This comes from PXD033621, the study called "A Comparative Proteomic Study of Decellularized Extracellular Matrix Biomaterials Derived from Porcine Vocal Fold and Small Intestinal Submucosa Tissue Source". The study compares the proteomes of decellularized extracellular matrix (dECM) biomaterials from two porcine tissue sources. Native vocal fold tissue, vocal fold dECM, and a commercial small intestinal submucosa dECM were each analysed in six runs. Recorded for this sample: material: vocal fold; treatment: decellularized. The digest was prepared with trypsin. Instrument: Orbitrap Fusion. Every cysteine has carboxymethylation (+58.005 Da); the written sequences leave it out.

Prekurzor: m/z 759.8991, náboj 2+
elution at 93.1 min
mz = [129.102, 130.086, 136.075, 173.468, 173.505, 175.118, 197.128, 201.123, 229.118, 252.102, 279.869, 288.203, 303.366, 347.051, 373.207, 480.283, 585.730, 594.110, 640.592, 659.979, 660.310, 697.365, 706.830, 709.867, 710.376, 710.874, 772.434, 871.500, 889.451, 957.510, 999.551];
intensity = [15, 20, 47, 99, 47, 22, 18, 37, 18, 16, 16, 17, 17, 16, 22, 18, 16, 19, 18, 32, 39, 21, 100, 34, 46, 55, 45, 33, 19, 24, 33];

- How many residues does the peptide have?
  It has 13 residues.

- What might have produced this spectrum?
  DLYQQVVAQADLR, very strong

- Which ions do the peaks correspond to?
  m/z 175.12: y1
m/z 288.20: y2
m/z 772.43: y7
m/z 871.50: y8
m/z 999.55: y9
m/z 229.12: b2
m/z 201.12: a2
m/z 136.08: imm Y